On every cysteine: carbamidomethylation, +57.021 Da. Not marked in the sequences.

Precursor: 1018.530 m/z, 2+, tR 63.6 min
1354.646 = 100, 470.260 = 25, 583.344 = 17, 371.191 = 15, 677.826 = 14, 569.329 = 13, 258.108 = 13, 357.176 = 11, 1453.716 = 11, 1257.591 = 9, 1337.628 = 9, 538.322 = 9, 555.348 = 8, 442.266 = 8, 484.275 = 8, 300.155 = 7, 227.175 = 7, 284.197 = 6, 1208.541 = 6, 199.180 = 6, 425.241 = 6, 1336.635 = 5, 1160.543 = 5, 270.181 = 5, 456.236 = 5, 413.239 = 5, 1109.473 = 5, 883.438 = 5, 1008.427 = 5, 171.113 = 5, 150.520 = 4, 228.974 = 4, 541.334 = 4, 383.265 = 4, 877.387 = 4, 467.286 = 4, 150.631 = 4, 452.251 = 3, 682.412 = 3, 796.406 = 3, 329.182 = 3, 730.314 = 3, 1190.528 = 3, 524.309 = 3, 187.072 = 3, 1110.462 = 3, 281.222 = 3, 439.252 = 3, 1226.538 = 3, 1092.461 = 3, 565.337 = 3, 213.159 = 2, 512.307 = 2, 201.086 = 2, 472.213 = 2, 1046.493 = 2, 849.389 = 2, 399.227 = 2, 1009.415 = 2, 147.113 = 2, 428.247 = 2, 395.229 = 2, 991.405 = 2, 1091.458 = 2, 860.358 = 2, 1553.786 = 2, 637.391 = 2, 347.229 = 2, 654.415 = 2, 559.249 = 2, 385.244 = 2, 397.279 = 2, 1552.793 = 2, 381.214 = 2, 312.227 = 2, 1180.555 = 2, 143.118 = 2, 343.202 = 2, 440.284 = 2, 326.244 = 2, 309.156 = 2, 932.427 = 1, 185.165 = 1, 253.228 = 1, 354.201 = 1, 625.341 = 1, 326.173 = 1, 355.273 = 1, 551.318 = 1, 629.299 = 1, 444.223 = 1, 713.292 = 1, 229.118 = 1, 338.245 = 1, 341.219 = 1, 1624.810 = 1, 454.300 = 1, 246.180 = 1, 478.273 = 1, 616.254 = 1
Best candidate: ILGEAVVPPNYSGNFMTVK
ID confidence: 99%
Modifications: none | Molecular formula: C93H146N22O27S | Calculated monoisotopic mass: 2035.0448 Da | Intensity explained: 62% | Backbone bonds with an ion: 16 of 18 | Precursor neutral mass: 2035.045 Da
Assigned peaks: 147.11: y1; 246.18: y2; 347.23: y3; 478.27: y4; 625.34: y5; 796.41: y7; 883.44: y8; 1046.49: y9; 1160.54: y10; 1257.59: y11; 629.30: y11^2+; 1354.65: y12; 677.83: y12^2+; 1453.72: y13; 1552.79: y14; 227.18: b2; 284.20: b3; 413.24: b4; 484.28: b5; 583.34: b6; 682.41: b7; 1336.64: y12-18; 1337.63: y12-17; 395.23: b4-18; 565.34: b6-18; 199.18: a2; 385.24: a4; 555.35: a6; 654.42: a7; 143.12: int LG-28; 171.11: int LG; 187.07: int GE; 201.09: int EA; 258.11: int GEA; 270.18: int AVV; 300.16: int LGE; 309.16: int PPN; 357.18: int GEAV; 371.19: int LGEA; 399.23: int EAVV; 559.25: int PPNYS; 1553.79: y14 isotope

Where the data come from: Sample conditions: organism: Metallosphaera javensis; material: whole cells; treatment: none (host monoculture). Digestion was done with trypsin. Measured on Orbitrap Exploris 480 (HCD).